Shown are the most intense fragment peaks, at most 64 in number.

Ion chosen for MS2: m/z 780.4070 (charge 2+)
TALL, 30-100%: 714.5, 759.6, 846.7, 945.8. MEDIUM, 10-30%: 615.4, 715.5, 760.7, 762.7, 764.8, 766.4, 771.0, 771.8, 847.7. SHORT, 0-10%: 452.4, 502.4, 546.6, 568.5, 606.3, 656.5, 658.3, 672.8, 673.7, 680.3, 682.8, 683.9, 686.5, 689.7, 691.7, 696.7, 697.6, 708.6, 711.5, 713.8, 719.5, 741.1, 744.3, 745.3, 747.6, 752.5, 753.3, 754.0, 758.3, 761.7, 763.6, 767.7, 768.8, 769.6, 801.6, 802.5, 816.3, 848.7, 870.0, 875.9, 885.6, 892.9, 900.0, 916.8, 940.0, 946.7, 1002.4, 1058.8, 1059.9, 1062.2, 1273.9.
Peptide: DEEQLVSPFNILR [probable, 90%]
Theoretical neutral mass: 1558.7991 Da; Mass error: +0.2 ppm; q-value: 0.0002; Measured neutral mass: 1558.799 Da; Residues the ladder does not order: D1-Q4, P8-R13
Peak assignments: 502.4 [b4]; 615.4 [b5]; 686.5 [a6]; 714.5 [b6]; 715.5 [b6 M+1]; 759.6 [y6]; 760.7 [y6 M+1]; 801.6 [b7]; 802.5 [b7 M+1]; 846.7 [y7]; 847.7 [y7 M+1]; 945.8 [y8]; 946.7 [y8 M+1]; 1058.8 [y9]; 1059.9 [y9 M+1]

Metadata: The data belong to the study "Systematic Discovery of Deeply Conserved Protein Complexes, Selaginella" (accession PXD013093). Derived from Selaginella moellendorffii. Sample conditions: run type: fraction series; material: green tissue; extract: native protein extract, size exclusion chromatography; fraction: SEC fraction 12. Enzyme used for proteolysis: trypsin. Recorded on Orbitrap Fusion Lumos. Low-resolution MS/MS; allow 0.5 m/z on fragment masses.